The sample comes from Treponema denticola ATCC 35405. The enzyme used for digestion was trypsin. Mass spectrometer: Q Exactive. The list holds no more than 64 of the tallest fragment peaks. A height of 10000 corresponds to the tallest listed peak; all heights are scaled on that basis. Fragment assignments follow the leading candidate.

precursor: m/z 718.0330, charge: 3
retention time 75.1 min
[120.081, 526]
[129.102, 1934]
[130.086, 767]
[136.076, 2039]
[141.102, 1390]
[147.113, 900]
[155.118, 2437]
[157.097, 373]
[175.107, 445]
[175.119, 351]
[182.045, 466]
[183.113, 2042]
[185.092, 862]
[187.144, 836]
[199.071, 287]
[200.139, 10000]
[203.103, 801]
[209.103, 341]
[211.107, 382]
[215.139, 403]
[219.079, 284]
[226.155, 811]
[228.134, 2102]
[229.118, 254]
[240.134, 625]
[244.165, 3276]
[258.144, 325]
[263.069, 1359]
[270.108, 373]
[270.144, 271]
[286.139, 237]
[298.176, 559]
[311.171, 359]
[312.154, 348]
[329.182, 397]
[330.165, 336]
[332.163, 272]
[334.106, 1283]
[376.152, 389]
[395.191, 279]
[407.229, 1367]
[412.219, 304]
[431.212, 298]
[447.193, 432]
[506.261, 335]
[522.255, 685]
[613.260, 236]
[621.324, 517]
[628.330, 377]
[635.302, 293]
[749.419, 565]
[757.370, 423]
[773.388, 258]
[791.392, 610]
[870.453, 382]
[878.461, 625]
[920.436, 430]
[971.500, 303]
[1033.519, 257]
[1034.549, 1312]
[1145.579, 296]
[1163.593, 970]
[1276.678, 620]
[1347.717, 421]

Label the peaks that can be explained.
y1 147.11 | y2 244.17 | y3 407.23 | y4 522.26 | y5 621.32 | y6 749.42 | y7 878.46 | y9 1034.55 | y10 1163.59 | y11 1276.68 | y12 1347.72 | b2 228.13 | b3 329.18 | y1-H2O 129.10 | y1-NH3 130.09 | y2-H2O 226.16 | y10-H2O 1145.58 | b2-NH3 211.11 | b3-NH3 312.15 | b4-H2O 412.22 | a2 200.14 | GV internal 157.10 | TT-CO internal 175.11 | TT-H2O internal 185.09 | IT-CO internal 187.14 | TT internal 203.10 | IT internal 215.14 | M[Oxidation]A internal 219.08 | ID internal 229.12 | EK-H2O internal 240.13 | EK internal 258.14 | DM[Oxidation] internal 263.07 | EGV internal 286.14 | TID internal 330.17 | M[Oxidation]AL internal 332.16 | DM[Oxidation]A internal 334.11 | IDM[Oxidation] internal 376.15 | TTID internal 431.21 | IDM[Oxidation]A internal 447.19 | KVDY internal 506.26 | immonium Y 136.08

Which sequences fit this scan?
NITTIDM[Oxidation]ALEGVEKVDYPK
Estimated probability: 99%
Other contenders: none in contention